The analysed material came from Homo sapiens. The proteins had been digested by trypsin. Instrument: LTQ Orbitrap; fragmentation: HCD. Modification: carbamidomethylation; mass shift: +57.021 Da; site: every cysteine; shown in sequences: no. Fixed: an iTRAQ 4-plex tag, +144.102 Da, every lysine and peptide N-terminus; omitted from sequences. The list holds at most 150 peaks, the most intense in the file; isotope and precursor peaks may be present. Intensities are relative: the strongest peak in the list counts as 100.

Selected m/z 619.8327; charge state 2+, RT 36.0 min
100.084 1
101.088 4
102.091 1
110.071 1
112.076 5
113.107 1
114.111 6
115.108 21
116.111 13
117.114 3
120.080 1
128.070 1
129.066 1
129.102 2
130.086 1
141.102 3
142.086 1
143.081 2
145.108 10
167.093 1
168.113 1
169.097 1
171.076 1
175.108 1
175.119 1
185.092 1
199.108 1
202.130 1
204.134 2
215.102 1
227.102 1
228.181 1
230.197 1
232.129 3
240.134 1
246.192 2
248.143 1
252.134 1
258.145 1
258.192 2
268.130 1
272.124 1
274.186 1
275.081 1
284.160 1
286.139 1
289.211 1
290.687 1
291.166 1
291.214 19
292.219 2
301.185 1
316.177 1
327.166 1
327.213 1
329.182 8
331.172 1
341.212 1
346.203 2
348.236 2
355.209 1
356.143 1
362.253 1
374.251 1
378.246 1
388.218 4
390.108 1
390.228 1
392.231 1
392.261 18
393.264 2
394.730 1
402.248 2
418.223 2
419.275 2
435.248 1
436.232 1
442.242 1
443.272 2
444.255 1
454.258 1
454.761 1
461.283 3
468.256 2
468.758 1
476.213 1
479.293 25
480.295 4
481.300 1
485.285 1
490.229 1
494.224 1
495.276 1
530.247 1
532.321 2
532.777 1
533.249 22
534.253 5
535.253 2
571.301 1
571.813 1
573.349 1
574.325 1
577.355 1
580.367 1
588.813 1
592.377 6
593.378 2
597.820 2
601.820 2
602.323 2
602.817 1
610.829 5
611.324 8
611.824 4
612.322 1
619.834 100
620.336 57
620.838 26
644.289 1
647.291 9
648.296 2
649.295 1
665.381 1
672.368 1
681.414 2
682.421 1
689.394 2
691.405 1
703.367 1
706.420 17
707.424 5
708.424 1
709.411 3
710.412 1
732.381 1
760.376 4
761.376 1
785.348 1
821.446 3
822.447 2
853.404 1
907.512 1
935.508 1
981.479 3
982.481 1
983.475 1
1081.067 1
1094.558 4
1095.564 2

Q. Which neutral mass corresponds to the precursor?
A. Multiplying (m/z − 1.00728) by 2 gives a neutral mass of 1237.651 Da.

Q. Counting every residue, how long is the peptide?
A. Peptide length = 8 residues.

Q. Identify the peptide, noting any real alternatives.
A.
1) LCDNLSTK [near certain, 99%]

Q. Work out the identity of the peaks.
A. reporter 114.111, reporter 115.108, reporter 116.111, reporter 117.114, tag ion 145.108, a1+ 230.197, b1+ 258.192, y1-NH3+ 274.186, y1+ 291.214, y1+ 13C 292.219, y2-H2O+ 374.251, internal CDN 390.108, a2+ 390.228, y2+ 392.261, y2+ 13C 393.264, b2+ 418.223, y3-H2O+ 461.283, y3+ 479.293, y3+ 13C 480.295, y3+ 13C2 481.300, b3+ 533.249, b3+ 13C 534.253, b3+ 13C2 535.253, y4+ 592.377, y4+ 13C 593.378, prec-H2O++ 610.829, prec-NH3++ 611.324, prec-NH3++ 13C 611.824, prec-NH3++ 13C2 612.322, prec++ 619.834, prec++ 13C 620.336, prec++ 13C2 620.838, b4+ 647.291, b4+ 13C 648.296, b4+ 13C2 649.295, y5-NH3+ 689.394, y5+ 706.420, y5+ 13C 707.424, y5+ 13C2 708.424, a5+ 732.381, b5+ 760.376, b5+ 13C 761.376, y6+ 821.446, y6+ 13C 822.447, y7+ 981.479, y7+ 13C 982.481, y7+ 13C2 983.475